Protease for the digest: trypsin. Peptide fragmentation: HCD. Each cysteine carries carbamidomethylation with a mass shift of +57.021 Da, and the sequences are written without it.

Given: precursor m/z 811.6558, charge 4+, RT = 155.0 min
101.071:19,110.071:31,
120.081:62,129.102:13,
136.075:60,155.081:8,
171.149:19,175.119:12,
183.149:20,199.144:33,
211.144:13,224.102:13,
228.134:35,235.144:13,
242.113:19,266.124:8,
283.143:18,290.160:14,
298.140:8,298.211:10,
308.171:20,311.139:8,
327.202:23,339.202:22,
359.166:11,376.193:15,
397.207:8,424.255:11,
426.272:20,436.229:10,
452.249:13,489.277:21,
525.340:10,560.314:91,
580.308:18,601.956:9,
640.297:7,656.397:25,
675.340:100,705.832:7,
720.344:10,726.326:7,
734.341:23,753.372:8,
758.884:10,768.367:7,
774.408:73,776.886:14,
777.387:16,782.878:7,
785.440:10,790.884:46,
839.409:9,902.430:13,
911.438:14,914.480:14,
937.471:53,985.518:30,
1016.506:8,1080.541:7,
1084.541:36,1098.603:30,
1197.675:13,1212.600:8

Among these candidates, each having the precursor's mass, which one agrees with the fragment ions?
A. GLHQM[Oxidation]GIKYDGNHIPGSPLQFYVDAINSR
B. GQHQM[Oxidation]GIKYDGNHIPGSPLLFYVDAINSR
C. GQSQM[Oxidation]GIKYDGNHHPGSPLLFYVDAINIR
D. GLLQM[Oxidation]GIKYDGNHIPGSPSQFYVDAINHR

Answer: A
The b and y ion matches total 18 for A, 9 for B, 1 for C and 3 for D.

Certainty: 0.99
Ions assigned: 101.071 imm. Q, 110.071 imm. H, 120.081 imm. F, 136.075 imm. Y, 155.081 int PG, 175.119 y1, 183.149 int IP-CO, 211.144 int IP, 224.102 int PGS-H2O, 228.134 int IN, 242.113 int PGS, 266.124 int HQ, 283.143 int FY-CO, 290.160 b3-H2O, 308.171 b3, 311.139 int FY, 339.202 int PLQ, 359.166 y3-NH3, 376.193 y3, 436.229 b4, 452.249 int PGSPL, 489.277 y4, 560.314 y5, 580.308 int PGSPLQ, 675.340 y6, 734.341 b13 2+, 753.372 b7, 774.408 y7, 790.884 b14 2+, 839.409 b15 2+, 902.430 b17-H2O 2+, 911.438 b17 2+, 937.471 y8, 1016.506 b19 2+, 1080.541 b20 2+, 1084.541 y9, 1212.600 y10